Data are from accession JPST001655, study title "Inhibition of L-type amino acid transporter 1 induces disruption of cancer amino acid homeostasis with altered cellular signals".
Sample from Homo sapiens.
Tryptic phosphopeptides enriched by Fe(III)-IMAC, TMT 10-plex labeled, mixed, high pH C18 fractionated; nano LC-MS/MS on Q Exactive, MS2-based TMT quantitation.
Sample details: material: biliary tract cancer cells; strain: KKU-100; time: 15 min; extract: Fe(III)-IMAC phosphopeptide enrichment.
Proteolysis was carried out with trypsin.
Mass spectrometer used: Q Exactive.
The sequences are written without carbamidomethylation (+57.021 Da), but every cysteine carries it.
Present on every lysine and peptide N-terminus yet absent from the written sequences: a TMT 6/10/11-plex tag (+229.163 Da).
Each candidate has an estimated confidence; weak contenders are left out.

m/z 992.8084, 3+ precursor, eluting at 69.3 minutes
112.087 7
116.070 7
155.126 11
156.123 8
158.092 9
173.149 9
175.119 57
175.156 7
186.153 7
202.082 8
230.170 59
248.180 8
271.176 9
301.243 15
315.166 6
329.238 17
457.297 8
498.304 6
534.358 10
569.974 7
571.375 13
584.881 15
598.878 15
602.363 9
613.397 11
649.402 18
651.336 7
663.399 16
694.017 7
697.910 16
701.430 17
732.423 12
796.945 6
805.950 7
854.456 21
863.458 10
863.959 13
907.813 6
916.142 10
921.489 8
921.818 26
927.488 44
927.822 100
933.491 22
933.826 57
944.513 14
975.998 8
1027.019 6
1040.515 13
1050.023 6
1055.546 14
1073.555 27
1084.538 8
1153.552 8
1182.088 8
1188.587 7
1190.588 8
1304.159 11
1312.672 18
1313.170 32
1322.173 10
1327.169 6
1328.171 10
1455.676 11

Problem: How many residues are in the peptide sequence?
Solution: The peptide is 20 residues long.

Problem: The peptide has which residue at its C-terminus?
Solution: It is arginine (R).

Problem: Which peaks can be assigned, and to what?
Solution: 112.087 is Imm-R-NH3; 158.092 is y1-NH3; 175.119 is y1; 230.170 is intact tag; 271.176 is y2-NH3; 301.243 is a1; 315.166 is int(SNI); 329.238 is b1; 457.297 is b2; 498.304 is y4-NH3; 534.358 is b5^2+; 598.878 is b6^2+; 602.363 is y5; 613.397 is b3; 663.399 is b7^2+; 697.910 is b8-H3PO4^2+; 701.430 is y6; 927.488 is y8-NH3; 944.513 is y8; 1055.546 is y9-H2O; 1073.555 is y9; 1188.587 is y10

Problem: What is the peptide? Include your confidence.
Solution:
* VQRPKEES[Phospho]S[Phospho]EDENEVSNILR (99%)

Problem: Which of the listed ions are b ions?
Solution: b1, b2, b3, b5, b6 and b7.

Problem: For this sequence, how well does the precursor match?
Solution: The expected m/z is 992.8088, making the error -0.4 ppm.